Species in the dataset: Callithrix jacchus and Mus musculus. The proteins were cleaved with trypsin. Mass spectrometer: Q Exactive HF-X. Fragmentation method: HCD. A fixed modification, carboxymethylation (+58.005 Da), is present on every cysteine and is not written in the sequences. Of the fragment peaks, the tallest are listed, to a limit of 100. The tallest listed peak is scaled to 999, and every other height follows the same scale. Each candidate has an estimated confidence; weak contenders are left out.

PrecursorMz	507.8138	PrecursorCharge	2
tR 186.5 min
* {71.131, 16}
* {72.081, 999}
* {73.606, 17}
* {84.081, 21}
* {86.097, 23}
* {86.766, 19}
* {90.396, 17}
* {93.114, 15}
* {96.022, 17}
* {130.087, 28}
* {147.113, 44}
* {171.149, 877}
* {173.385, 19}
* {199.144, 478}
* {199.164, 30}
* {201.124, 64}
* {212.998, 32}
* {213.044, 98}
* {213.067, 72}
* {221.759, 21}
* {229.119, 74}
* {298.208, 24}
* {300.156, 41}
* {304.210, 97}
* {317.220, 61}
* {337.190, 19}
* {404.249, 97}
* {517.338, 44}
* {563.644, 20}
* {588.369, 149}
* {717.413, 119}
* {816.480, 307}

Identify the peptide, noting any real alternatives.
VVVEALSGLK
Assignment confidence: 99%

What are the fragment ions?
- 72.081: immonium V
- 84.081: immonium K-NH3
- 86.097: immonium L/I
- 130.087: y1-NH3
- 147.113: y1
- 171.149: a2
- 199.144: b2
- 201.124: internal-LS
- 229.119: internal-VE
- 298.208: b3
- 300.156: internal-VEA
- 317.220: y3
- 404.249: y4
- 517.338: y5
- 588.369: y6
- 717.413: y7
- 816.480: y8